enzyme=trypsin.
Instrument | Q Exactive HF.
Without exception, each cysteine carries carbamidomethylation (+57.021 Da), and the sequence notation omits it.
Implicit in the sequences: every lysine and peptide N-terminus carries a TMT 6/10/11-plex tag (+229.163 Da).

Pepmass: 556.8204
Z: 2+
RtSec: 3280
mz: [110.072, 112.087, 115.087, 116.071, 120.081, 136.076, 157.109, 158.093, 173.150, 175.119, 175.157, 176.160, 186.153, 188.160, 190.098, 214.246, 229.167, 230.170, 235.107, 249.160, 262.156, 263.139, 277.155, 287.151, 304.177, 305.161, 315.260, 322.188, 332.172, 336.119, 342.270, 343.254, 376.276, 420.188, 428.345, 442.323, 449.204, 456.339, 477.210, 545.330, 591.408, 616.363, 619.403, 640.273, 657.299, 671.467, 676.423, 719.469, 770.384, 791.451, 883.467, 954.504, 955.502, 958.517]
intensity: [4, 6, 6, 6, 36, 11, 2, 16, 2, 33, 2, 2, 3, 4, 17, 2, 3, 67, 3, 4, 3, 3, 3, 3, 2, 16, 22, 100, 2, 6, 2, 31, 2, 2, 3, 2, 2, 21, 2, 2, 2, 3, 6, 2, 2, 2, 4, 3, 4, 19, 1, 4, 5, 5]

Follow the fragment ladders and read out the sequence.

Precursor: m/z 556.8204; charge: 2+; neutral mass: 1111.626 Da.

y-ion series, C-terminus onward, starting at 19.018 (water plus a proton):
y1 175.119: +156.101 = R
y2 322.188: +147.069 = F
y? 657.299: +335.111 = unidentified residues
y? 770.384: +113.085 = L/I
The last y ion falls 342.25 short of MH+, which corresponds to L/I with the terminal +229.16

Here is the b series, read from the N-terminus and starting from a proton (1.007):
b1 343.254: +342.247 = L/I with the terminal +229.16
b2 456.339: +113.085 = L/I
b3 619.403: +163.064 = Y
b4 676.423: +57.020 = G
b5 791.451: +115.028 = D
Last b ion to whole peptide (MH+, less water): 303.17 = a gap, perhaps F + R

Match = ILYGDFR, mass (calc.) = 1111.623 Da. These steps cannot tell L from I.

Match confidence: firm, 99%
Assigned peaks: y2 322.188, whole tag 230.170, immonium F 120.081, y1 175.119, b1 343.254, a1 315.260, b2 456.339, b5 791.451, y1-NH3 158.093, y2-NH3 305.161, immonium Y 136.076, immonium R-NH3 112.087, b3 619.403, int YGD 336.119, b4 676.423, y6 770.384, int LY-CO 249.160, a2 428.345, int LY 277.155, y5 657.299, a3 591.408, y1-H2O 157.109, y2-H2O 304.177, y5-NH3 640.273, y4-NH3 477.210, int LYGD 449.204, y3-NH3 420.188